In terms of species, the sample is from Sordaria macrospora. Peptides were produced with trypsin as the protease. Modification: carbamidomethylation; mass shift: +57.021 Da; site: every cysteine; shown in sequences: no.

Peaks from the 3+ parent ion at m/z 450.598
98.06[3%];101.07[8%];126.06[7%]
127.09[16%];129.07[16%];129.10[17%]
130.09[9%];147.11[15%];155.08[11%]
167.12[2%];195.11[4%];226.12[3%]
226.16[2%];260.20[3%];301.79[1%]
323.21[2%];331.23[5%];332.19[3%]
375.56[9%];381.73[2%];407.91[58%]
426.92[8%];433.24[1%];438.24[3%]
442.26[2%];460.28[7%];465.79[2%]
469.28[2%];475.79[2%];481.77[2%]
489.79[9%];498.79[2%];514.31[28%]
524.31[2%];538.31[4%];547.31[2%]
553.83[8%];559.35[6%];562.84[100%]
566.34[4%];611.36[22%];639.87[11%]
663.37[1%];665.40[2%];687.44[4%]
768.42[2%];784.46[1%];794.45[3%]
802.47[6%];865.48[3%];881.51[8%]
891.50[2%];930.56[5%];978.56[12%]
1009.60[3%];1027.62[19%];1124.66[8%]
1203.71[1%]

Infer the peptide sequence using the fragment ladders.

Precursor at m/z 450.598 and 3+, hence neutral mass 1348.772 Da.

Reading the y ions from the C-terminus, with water plus a proton (19.018) as the start:
y1 147.11: +128.09 = K
y2 260.20: +113.09 = L/I
y3 331.23: +71.03 = A
y4 460.28: +129.05 = E
y5 559.35: +99.07 = V
y6 687.44: +128.09 = K
y7 802.47: +115.03 = D
y8 930.56: +128.09 = K
y9 1027.62: +97.06 = P
y10 1124.66: +97.04 = P
From the end of the y ladder to the whole peptide (MH+): 225.12 = a mass that would fit P + Q

b ions, from the N-terminus, starting at a proton (1.007):
b ion 129.07: +128.06 = a mass that would fit Q, or A + G
b ion 226.12: +97.05 = P

Sequence with mass gaps: <gap 128.06>PPPKDKVEALK. Each L may be isoleucine.

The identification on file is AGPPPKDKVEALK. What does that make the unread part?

128.06 Da is AG, whose residues add up to 128.059.
The peptide's calculated mass is 1348.771 Da.

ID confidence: high, 99%
Fragment matches: 101.07 a(2), 127.09 int GP-CO, 129.07 b(2), 129.10 y(1)-H2O, 130.09 y(1)-NH3, 147.11 y(1), 155.08 int GP, 167.12 int PP-CO, 195.11 int PP, 226.12 b(3), 226.16 int PK, 260.20 y(2), 323.21 int PPK, 331.23 y(3), 375.56 y(10)³⁺, 407.91 y(11)³⁺, 426.92 y(12)³⁺, 438.24 int PPKD, 442.26 y(4)-H2O, 460.28 y(4), 465.79 y(8)²⁺, 469.28 int PKDK, 514.31 y(9)²⁺, 553.83 y(10)-H2O²⁺, 559.35 y(5), 562.84 y(10)²⁺, 611.36 y(11)²⁺, 639.87 y(12)²⁺, 665.40 int PPKDKV, 687.44 y(6), 784.46 y(7)-H2O, 802.47 y(7), 930.56 y(8), 1009.60 y(9)-H2O, 1027.62 y(9), 1124.66 y(10), 1203.71 y(11)-H2O